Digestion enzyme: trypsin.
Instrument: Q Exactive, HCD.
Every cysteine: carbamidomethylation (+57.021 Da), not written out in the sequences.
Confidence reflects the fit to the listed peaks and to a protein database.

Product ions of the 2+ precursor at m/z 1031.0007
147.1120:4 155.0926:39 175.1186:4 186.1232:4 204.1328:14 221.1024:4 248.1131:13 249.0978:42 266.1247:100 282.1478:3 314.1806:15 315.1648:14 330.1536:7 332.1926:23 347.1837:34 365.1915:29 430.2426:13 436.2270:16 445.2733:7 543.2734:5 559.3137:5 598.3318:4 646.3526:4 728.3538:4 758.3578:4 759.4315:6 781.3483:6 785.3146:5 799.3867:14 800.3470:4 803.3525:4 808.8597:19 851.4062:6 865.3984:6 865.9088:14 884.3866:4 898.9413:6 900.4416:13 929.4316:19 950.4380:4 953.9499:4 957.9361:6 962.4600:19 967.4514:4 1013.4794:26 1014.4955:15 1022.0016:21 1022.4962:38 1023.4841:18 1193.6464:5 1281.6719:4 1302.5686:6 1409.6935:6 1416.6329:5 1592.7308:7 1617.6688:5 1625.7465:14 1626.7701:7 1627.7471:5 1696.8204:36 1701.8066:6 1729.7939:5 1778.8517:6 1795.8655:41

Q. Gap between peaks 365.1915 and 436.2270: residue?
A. Delta = 71.0355; match: alanine (A) (residue mass 71.0371).

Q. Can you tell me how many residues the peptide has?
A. Residue count: 18.

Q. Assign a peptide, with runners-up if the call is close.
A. HQVASEESYRDLSNIQGK, probability 0.99

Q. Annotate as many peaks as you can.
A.
| m/z | ion |
|---|---|
| 147.1120 | y(1) |
| 204.1328 | y(2) |
| 332.1926 | y(3) |
| 445.2733 | y(4) |
| 559.3137 | y(5) |
| 646.3526 | y(6) |
| 759.4315 | y(7) |
| 1193.6464 | y(10) |
| 1409.6935 | y(12) |
| 1625.7465 | y(14) |
| 1696.8204 | y(15) |
| 1795.8655 | y(16) |
| 962.4600 | y(17) 2+ |
| 266.1247 | b(2) |
| 365.1915 | b(3) |
| 436.2270 | b(4) |
| 781.3483 | b(7) |
| 1302.5686 | b(11) |
| 808.8597 | b(14) 2+ |
| 1729.7939 | b(15) |
| 865.3984 | b(15) 2+ |
| 929.4316 | b(16) 2+ |
| 957.9361 | b(17) 2+ |
| 186.1232 | y(2)-H2O |
| 314.1806 | y(3)-H2O |
| 315.1648 | y(3)-NH3 |
| 1778.8517 | y(16)-NH3 |
| 953.9499 | y(17)-NH3 2+ |
| 248.1131 | b(2)-H2O |
| 249.0978 | b(2)-NH3 |
| 347.1837 | b(3)-H2O |
| 800.3470 | b(14)-NH3 2+ |
| 1701.8066 | a(15) |
| 1022.0016 | prec-H2O 2+ |
| 1022.4962 | prec-NH3 2+ |

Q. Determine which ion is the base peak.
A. m/z 266.1247 is due to b(2), that is, the first 2 residues (HQ), charge 1+.